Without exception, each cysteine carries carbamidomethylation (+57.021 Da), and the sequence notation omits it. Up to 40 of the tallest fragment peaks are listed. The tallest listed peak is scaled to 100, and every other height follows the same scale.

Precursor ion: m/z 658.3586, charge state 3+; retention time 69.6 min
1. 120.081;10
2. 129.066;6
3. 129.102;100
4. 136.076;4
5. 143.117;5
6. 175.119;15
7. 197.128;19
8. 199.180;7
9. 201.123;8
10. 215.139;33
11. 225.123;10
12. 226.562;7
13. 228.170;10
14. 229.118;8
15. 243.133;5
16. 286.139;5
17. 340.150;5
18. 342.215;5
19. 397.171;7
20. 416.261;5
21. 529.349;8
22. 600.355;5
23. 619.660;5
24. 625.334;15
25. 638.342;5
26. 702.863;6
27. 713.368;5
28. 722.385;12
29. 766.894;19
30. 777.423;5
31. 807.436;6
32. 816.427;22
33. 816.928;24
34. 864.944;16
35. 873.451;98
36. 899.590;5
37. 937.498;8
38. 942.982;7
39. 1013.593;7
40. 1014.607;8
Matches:
  VKNVQENLRDLENVFR | confident, 99%
Modified residues: none; Calculated monoisotopic mass: 1972.0490 Da; Share of listed intensity explained: 58%; Cleavages seen: 8 of 15; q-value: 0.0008; Source protein: Methyl-accepting chemotaxis protein (Ferpe_0433, H9UAN0); Residues: 37-52
Peak labels:
- 120.08: immonium F
- 175.12: y1
- 201.12: internal-DL-CO
- 215.14: internal-LE-CO
- 225.12: internal-LE-H2O
- 228.17: b2
- 229.12: internal-DL
- 243.13: internal-LE
- 342.22: b3
- 625.33: y15+++
- 638.34: y10++
- 702.86: y11++
- 766.89: y12++
- 777.42: y6
- 816.43: y13++
- 816.93: y13++ 13C
- 864.94: y14-NH3++
- 873.45: y14++
- 937.50: y15++

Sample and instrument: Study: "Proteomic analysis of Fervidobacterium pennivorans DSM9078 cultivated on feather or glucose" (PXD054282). Species sampled: Fervidobacterium pennivorans DSM 9078. Sample details: strain: DSM 9078; genome: CP003260. The digestion used trypsin. Run on Orbitrap Exploris 480.